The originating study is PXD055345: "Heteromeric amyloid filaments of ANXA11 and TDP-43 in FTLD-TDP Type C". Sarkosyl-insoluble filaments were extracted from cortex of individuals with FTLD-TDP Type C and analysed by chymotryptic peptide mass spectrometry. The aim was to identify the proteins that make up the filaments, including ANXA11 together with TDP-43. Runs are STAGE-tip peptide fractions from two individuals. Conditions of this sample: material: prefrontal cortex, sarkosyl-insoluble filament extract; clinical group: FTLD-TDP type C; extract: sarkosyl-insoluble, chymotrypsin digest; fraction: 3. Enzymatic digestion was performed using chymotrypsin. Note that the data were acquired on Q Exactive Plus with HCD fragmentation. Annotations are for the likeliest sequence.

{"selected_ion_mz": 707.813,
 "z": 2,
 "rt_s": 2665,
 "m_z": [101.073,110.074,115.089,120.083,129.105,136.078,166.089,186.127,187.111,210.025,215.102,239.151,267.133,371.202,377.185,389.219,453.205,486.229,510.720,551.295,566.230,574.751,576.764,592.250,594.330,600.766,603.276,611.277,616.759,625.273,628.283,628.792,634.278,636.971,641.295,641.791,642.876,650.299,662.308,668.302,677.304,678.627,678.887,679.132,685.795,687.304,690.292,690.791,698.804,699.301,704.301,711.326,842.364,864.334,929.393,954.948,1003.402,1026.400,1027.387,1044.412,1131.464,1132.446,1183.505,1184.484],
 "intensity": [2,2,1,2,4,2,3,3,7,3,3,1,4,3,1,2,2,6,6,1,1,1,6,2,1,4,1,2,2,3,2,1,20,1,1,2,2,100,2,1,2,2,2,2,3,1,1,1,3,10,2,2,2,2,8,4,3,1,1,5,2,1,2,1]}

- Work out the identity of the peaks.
  120.083 is immonium F, 166.089 is y_1, 187.111 is a_2, 215.102 is b_2, 267.133 is y_2, 371.202 is b_3, 377.185 is y_3-18, 486.229 is b_4, 510.720 is b_8^2, 551.295 is y_4, 566.230 is b_9-17^2, 574.751 is b_9^2, 592.250 is y_9-17^2, 600.766 is y_9^2, 616.759 is b_10-17^2, 625.273 is b_10^2, 641.295 is y_10-18^2, 641.791 is y_10-17^2, 650.299 is y_10^2, 698.804 is parent-18^2, 699.301 is parent-17^2, 704.301 is b_6, 711.326 is y_5, 842.364 is y_6, 864.334 is b_7, 929.393 is y_7, 1003.402 is b_8-17, 1026.400 is y_8-18, 1027.387 is y_8-17, 1044.412 is y_8, 1131.464 is b_9-17, 1183.505 is y_9-17

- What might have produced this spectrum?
  DVRDSMC(+57.02)RQTF [99%]

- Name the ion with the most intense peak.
  m/z 650.299, ion y_10^2, the last 10 residues (VRDSMCRQTF), charge 2+.

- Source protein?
  Guanine nucleotide-binding protein G(I)/G(S)/G(T) subunit beta-2 (GNB2, P62879), residues 212 to 222.

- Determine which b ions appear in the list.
  b2, b3, b4, b6, b7, b8, b9 and b10.